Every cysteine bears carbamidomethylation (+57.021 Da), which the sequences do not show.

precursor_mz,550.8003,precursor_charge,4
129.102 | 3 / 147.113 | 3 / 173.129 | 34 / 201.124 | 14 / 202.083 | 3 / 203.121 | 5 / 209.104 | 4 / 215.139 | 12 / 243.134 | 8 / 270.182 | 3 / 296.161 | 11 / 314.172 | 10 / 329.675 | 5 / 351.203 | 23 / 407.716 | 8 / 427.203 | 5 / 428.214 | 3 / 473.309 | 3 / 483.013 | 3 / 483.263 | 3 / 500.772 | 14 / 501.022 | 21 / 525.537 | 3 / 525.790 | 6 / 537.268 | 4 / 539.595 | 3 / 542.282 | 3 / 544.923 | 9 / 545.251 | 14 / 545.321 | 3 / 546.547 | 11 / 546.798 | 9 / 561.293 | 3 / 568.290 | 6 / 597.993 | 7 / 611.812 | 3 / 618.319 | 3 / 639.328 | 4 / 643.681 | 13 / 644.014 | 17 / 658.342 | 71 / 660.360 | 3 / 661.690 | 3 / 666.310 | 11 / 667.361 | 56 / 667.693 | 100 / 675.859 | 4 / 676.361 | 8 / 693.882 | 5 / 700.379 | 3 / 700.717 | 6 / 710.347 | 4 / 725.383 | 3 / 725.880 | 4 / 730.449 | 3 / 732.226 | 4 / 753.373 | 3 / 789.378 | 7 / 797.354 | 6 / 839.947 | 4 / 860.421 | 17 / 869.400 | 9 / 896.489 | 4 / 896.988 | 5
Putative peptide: TVAHLNTLKDRHPGDLWAR
Conf.: near certain
Competing matches: none in contention
Elemental formula: C97H154N32O27
Mass error: +2.7 ppm
Explained intensity: 54%
Bond coverage: 9 of 18
Protein match: PiggyBac transposable element-derived protein 1 (PGBD1, Q96JS3)
Position in protein: 307-325
Species: Homo sapiens
Observed mass: 2199.172 Da
Residues the ladder does not order: N6-L8, D10-H12, P13-D15, L16-R19
Peak identities:
y4 545.321
y7^2+ 407.716
y10^2+ 611.812
y11^2+ 675.859
y14^2+ 839.947
y15^2+ 896.489
y15^3+ 597.993
y16^3+ 643.681
y16^4+ 483.013
y17^3+ 667.361
y17^4+ 500.772
y18^3+ 700.379
y18^4+ 525.537
b2 201.124
b12^2+ 693.882
a2 173.129
precursor-NH3^4+ 546.547
y16^4+ 13C 483.263
y17^4+ 13C 501.022
y18^4+ 13C 525.790
precursor-NH3^4+ 13C 546.798
y16^3+ 13C 644.014
y17^3+ 13C 667.693
y18^3+ 13C 700.717
y15^2+ 13C 896.988

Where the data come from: The biological source of the sample is Homo sapiens. Proteins were digested with trypsin. Precursors were fragmented using HCD.